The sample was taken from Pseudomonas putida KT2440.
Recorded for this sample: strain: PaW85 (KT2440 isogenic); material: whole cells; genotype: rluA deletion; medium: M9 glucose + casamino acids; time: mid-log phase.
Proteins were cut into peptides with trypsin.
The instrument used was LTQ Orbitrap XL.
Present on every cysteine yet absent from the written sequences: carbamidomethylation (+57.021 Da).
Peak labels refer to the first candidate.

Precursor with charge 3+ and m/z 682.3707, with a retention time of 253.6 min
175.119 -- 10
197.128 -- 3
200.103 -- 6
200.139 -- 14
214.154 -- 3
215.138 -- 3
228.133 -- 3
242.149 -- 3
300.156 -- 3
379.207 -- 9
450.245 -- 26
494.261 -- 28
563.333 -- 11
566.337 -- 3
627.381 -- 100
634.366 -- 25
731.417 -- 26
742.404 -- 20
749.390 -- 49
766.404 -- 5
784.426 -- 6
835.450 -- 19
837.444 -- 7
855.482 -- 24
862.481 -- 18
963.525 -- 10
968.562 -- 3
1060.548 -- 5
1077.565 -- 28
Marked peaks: y1 at 175.119; y3 at 379.207; y4 at 450.245; y5 at 563.333; y6 at 634.366; y7 at 749.390; y8 at 862.481; y9 at 963.525; y10 at 1077.565; b2 at 242.149; b8 at 784.426; y10-NH3 at 1060.548; b8-H2O at 766.404; b9-H2O at 837.444; a2 at 214.154; int. TL-H2O at 197.128; int. LN-CO at 200.139; int. TL at 215.138; int. LN at 228.133; int. LAD at 300.156
Suggested sequence: QLLADSGVALNTLDAIAFGR
ID confidence: 99%
Modified residues: none | Elemental formula: C90H149N25O29 | Mass error: -2.5 ppm | Neutral mass: 2044.090 Da